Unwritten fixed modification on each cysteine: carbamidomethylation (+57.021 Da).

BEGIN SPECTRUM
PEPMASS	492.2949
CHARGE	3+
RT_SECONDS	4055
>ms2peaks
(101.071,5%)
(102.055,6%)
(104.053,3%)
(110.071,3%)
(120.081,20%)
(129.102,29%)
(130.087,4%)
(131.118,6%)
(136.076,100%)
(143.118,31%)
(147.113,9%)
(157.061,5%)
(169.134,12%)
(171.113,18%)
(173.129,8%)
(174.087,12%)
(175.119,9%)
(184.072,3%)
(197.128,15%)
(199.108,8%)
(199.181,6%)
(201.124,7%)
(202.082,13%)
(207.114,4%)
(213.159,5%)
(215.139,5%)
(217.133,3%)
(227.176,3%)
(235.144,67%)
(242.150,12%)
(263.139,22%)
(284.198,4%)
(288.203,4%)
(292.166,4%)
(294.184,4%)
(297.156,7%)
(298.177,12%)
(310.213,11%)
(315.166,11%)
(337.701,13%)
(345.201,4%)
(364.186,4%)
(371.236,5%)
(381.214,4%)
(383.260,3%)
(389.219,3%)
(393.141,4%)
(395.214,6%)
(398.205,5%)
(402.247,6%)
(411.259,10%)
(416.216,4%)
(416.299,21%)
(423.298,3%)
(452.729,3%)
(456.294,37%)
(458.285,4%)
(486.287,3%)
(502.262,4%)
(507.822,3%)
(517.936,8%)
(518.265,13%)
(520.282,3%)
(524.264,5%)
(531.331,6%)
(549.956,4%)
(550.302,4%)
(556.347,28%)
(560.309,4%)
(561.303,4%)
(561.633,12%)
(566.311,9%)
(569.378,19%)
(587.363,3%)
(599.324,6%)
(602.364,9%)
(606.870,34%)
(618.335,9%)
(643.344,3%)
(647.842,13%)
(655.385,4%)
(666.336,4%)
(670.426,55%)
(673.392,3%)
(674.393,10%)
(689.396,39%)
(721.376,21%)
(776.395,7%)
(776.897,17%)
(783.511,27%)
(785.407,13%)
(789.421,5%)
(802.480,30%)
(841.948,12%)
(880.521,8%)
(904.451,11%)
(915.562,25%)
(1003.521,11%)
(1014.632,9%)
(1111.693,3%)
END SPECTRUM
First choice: YVTPVLLSADIRK [confident]
Modifications: none; Theoretical neutral mass: 1473.8555 Da; Error: +5.0 ppm; Share of listed intensity explained: 43%; Cleavages seen: 10 of 12; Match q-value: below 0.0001; Observed mass: 1473.863 Da; Order not fixed by the main ion series: Y1-V2, I11-R12
Fragment annotation: {"y1-H2O": 129.102, "y1-NH3": 130.087, "Imm-Y": 136.076, "y1": 147.113, "a2": 235.144, "b2": 263.139, "int(VTP)": 298.177, "int(PVL)": 310.213, "y6(2+)": 345.201, "b3": 364.186, "y10(3+)": 371.236, "int(TPVL)": 411.259, "y3": 416.299, "int(PVLL)": 423.298, "y8(2+)": 458.285, "precursor-H2O(3+)": 486.287, "y9(2+)": 507.822, "y4": 531.331, "y10(2+)": 556.347, "b5": 560.309, "y5": 602.364, "y11(2+)": 606.870, "b6-H2O": 655.385, "b6": 673.392, "y6": 689.396, "y7": 802.480, "y8": 915.562, "y9": 1014.632, "y10": 1111.693}
Probable co-eluting peptide: LGILQFYKVDDSGKVQR, charge 4, m/z 492.28; its peaks: b2 171.113, y1 175.119, b3 284.198, y3 402.247, y5 587.363, y6 674.393, y7 789.421, y8 904.451, y9 1003.521

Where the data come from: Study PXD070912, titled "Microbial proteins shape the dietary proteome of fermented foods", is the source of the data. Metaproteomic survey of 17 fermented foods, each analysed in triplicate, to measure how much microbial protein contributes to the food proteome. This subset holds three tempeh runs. The sample: material: tempeh; extract: SDS lysate, S-Trap tryptic peptides. Peptides were produced with trypsin as the protease. Mass spectrometer Orbitrap Exploris 480, fragmentation HCD.